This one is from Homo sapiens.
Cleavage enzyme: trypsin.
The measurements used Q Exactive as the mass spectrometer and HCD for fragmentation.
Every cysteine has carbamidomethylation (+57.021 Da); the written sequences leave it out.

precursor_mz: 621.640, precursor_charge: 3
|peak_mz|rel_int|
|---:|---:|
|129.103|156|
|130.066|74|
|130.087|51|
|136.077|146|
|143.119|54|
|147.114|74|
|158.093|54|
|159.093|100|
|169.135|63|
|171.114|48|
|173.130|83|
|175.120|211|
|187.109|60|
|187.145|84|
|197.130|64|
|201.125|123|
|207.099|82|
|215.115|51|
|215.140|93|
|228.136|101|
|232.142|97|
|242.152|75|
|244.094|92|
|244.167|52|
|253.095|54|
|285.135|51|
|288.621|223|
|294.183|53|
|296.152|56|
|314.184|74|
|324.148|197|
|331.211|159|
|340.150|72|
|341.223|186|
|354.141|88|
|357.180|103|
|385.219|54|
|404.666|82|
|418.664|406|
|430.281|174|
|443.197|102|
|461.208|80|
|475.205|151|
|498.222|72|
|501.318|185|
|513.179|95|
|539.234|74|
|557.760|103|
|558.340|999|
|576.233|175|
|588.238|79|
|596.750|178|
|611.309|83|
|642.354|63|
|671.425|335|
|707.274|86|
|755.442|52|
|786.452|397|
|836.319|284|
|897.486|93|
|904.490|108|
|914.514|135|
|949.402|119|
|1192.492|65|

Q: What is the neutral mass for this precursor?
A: 1861.898 Da, where the mass equals 3 times (m/z − 1.00728).

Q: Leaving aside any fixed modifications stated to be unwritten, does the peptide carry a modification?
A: Yes, this peptide carries deamidation on N9.

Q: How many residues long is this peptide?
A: Peptide length = 16 residues.

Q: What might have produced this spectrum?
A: {"HWHDMELQN(+0.98)LGAVVGR": "99%"}

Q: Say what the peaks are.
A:
* 175.12 = y1+
* 232.14 = y2+
* 331.21 = y3+
* 430.28 = y4+
* 501.32 = y5+
* 558.34 = y6+
* 671.43 = y7+
* 786.45 = y8+
* 914.51 = y9+
* 324.15 = b2+
* 461.21 = b3+
* 576.23 = b4+
* 288.62 = b4++
* 707.27 = b5+
* 354.14 = b5++
* 836.32 = b6+
* 418.66 = b6++
* 949.40 = b7+
* 475.21 = b7++
* 539.23 = b8++
* 1192.49 = b9+
* 596.75 = b9++
* 158.09 = y1-NH3+
* 215.12 = y2-NH3+
* 314.18 = y3-NH3+
* 385.22 = y8-NH3++
* 897.49 = y9-NH3+
* 443.20 = b3-H2O+
* 588.24 = b9-NH3++
* 296.15 = a2+
* 143.12 = internal LG-CO
* 171.11 = internal LG
* 228.14 = internal GAV
* 242.15 = internal LQ
* 244.09 = internal QN(+0.98)
* 253.10 = internal HD
* 341.22 = internal LGAV
* 357.18 = internal LQN(+0.98)
* 513.18 = internal HDME
* 159.09 = immonium W